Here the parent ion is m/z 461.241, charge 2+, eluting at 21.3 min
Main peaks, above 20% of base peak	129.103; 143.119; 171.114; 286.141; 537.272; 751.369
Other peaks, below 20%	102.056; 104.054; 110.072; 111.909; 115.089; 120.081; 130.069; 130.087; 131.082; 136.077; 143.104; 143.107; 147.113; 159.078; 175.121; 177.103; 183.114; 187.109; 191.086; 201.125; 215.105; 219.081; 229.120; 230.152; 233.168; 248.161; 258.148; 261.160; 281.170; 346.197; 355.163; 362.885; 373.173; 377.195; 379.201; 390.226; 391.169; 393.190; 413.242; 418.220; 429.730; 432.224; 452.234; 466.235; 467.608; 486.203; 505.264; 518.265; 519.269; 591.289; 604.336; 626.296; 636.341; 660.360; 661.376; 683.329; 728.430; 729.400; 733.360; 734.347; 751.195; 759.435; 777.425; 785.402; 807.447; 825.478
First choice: GLDVASMTK (almost certain)
Calculated monoisotopic mass: 920.4637 Da; Share of listed intensity explained: 72%; Bond coverage: 7 of 8; Order not fixed by the main ion series: G1-L2
Identified fragments:
  143.12 a2
  751.37 y7
  537.27 y5
  171.11 b2
  286.14 b3
  129.10 y1-H2O
  636.34 y6
  466.24 y4
  248.16 y2
  187.11 internal-DV-CO
  147.11 y1
  379.20 y3
  373.17 internal-DVAS
  733.36 y7-H2O
  215.11 internal-DV
  201.13 internal-LD-CO
  130.09 y1-NH3
  191.09 internal-SM-CO
  219.08 internal-SM
  159.08 internal-AS
  104.05 imm(M)
  452.23 parent-H2O++
  230.15 y2-H2O
  391.17 internal-ASMT
  131.08 internal-AS-CO
  734.35 y7-NH3
  258.15 a3
  229.12 internal-LD

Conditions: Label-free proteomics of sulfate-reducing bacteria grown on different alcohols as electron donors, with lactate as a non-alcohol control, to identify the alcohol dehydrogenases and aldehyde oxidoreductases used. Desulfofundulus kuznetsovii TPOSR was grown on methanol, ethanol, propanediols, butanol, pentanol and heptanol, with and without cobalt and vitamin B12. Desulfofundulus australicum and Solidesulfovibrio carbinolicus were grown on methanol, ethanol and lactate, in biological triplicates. Recorded for this sample: material: cells; genotype: wild type; treatment: electron donor: methanol; dose: 20 mM; medium: sulfate basal medium with cobalt and vitamin B12; time: mid-exponential phase. The peptides result from digestion with trypsin. Fragment spectra were generated by HCD and measured on Orbitrap Exploris 480.